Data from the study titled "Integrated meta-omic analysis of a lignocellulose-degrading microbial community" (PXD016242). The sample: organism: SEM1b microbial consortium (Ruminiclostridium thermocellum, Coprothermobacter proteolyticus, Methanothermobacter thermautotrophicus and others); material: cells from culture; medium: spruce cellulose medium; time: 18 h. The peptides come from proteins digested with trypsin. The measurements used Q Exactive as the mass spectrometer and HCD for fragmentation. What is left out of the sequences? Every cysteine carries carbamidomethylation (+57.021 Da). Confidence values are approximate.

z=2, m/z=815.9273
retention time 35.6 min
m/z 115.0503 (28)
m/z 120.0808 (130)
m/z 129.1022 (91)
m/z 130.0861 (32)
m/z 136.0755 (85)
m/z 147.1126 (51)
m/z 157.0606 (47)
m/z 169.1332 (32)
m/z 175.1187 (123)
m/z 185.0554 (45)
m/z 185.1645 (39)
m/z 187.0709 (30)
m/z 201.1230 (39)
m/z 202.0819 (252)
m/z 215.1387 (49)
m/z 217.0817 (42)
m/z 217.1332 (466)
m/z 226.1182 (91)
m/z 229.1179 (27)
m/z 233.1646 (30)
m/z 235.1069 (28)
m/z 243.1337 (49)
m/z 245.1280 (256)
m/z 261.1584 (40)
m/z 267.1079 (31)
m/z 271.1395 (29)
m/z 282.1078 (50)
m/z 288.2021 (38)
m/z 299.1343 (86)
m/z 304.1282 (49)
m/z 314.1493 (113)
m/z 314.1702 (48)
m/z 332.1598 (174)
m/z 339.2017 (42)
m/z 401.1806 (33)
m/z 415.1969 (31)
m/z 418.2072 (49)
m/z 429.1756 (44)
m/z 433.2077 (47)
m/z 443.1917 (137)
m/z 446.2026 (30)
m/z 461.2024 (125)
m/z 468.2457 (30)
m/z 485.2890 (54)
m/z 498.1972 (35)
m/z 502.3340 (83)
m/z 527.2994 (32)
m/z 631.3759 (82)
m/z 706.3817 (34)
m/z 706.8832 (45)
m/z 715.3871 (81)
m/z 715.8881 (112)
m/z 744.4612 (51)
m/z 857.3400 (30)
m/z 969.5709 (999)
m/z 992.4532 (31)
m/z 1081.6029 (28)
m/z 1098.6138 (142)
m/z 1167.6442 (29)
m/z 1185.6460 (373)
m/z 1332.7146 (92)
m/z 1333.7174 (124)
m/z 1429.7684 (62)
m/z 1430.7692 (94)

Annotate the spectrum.
- 120.0808: imm. F
- 175.1187: y1
- 185.0554: b2-NH3
- 202.0819: b2
- 215.1387: internal-TL
- 217.0817: internal-SE
- 217.1332: internal-PF-CO
- 226.1182: internal-PQ
- 235.1069: internal-FS
- 243.1337: internal-IE
- 245.1280: internal-PF
- 271.1395: a3
- 282.1078: b3-NH3
- 288.2021: y2
- 299.1343: b3
- 314.1493: internal-PFS-H2O
- 332.1598: internal-PFS
- 339.2017: internal-PQI
- 418.2072: a4
- 429.1756: b4-NH3
- 446.2026: b4
- 461.2024: internal-PFSE
- 468.2457: internal-EPQI
- 485.2890: y8^2
- 502.3340: y4
- 631.3759: y5
- 706.3817: y12-H2O^2
- 706.8832: y12-H2O^2 13C
- 715.3871: y12^2
- 715.8881: y12^2 13C
- 744.4612: y6
- 969.5709: y8
- 1098.6138: y9
- 1167.6442: y10-H2O
- 1185.6460: y10
- 1332.7146: y11
- 1333.7174: y11 13C
- 1429.7684: y12
- 1430.7692: y12 13C

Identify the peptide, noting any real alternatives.
SNPFSEPQIETLLR - firm, 99%

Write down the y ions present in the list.
y1, y2, y4, y5, y6, y8, y9, y10, y11 and y12.

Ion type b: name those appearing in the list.
b2, b3 and b4.

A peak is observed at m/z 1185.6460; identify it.
That's y10 at m/z 1185.6460, in other words the last 10 residues (SEPQIETLLR), charge 1+.

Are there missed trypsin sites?
No site was missed.